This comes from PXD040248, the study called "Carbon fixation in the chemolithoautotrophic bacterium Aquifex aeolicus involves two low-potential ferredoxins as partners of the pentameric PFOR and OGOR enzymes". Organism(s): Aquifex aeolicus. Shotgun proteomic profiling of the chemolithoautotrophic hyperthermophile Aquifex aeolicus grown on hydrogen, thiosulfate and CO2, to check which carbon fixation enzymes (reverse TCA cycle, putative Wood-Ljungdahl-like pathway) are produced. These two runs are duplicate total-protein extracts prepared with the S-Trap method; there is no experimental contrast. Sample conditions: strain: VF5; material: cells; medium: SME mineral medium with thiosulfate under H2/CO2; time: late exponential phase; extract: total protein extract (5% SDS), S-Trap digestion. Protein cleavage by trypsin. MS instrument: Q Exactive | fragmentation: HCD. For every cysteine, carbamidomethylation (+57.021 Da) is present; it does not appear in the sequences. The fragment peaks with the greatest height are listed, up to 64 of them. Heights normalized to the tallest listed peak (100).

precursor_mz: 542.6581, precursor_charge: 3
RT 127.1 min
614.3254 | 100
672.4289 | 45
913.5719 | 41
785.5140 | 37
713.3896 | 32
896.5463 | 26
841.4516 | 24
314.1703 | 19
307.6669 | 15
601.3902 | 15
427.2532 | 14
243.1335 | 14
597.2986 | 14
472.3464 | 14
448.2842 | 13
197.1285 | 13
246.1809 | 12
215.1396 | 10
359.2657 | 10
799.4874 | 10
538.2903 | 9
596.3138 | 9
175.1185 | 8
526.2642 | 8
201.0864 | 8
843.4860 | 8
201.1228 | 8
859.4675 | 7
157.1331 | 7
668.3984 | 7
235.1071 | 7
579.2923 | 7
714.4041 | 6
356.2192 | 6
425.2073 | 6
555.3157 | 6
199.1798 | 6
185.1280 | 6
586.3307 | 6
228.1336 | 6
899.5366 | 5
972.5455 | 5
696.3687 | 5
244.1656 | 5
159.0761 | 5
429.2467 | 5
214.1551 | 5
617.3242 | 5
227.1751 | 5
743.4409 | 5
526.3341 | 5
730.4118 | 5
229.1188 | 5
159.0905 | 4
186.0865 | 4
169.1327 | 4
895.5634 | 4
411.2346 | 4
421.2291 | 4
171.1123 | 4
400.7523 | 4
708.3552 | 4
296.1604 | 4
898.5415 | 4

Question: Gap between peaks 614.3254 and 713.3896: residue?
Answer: They sit 99.0642 apart, and that matches valine (V) (residue mass 99.0684).

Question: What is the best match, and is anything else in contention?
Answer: KGAATNAVQIAELLVK (near certain, 99%)

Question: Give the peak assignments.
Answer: y(2)+ 246.1809, y(3)+ 359.2657, y(4)+ 472.3464, y(5)+ 601.3902, y(6)+ 672.4289, y(7)+ 785.5140, y(8)+ 913.5719, b(5)+ 429.2467, b(7)+ 614.3254, b(7)++ 307.6669, b(8)+ 713.3896, b(9)+ 841.4516, b(9)++ 421.2291, y(8)-H2O+ 895.5634, y(8)-NH3+ 896.5463, y(8)-H2O++ 448.2842, b(5)-H2O+ 411.2346, b(6)-NH3+ 526.2642, b(7)-H2O+ 596.3138, b(7)-NH3+ 597.2986, b(8)-NH3+ 696.3687, a(7)+ 586.3307, internal IA-CO 157.1331, internal AV 171.1123, internal IA 185.1280, internal NA 186.0865, internal LL-CO 199.1798, internal AE 201.0864, internal EL-CO 215.1396, internal LL 227.1751, internal VQ 228.1336, internal EL 243.1335, internal IAE-H2O 296.1604, internal IAE 314.1703, internal ELL 356.2192, internal IAEL 427.2532

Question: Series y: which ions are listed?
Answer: y2, y3, y4, y5, y6, y7 and y8.

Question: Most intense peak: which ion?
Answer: Peak m/z 614.3254 -> b(7)+: the first 7 residues (KGAATNA), charge 1+.